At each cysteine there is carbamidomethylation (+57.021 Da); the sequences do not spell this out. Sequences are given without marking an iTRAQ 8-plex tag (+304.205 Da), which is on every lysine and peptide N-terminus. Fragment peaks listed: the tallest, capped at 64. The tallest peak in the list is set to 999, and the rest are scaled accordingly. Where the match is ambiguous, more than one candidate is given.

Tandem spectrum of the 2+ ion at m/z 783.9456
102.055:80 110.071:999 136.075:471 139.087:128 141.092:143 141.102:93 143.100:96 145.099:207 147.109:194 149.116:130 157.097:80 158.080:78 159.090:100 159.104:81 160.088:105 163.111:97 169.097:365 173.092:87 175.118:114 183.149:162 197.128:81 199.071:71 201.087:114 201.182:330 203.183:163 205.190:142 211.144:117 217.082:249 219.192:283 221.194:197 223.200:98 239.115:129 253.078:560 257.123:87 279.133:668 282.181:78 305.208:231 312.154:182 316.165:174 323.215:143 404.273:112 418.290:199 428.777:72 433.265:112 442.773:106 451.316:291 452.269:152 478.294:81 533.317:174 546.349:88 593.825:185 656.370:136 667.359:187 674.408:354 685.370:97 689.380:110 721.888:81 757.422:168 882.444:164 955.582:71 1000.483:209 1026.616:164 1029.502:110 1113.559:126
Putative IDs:
* QIQPIAAYVPY (prob. 0.99)
Modifications: only the fixed ones
Molecular formula: C68[13C]7H115N16[15N]O19
Monoisotopic mass: 1565.8760 Da
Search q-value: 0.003
Measured neutral mass: 1565.877 Da
Cleavage: one end was not made by the enzyme
Order taken from the database: P4-A6, Y8-V9, P10-Y11
Peak annotations: 136.075 Y immonium, 279.133 y2, 305.208 tag ion, 433.265 b1, 546.349 b2, 674.408 b3, 955.582 b6, 1026.616 b7

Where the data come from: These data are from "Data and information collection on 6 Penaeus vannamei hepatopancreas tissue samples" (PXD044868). Biological source: Penaeus vannamei. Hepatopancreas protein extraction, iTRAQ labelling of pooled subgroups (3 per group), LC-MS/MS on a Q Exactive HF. Recorded for this sample: material: hepatopancreas; treatment: white spot syndrome virus infection; time: 12 h post infection. The digestion used trypsin. The measurements were made on Q Exactive HF.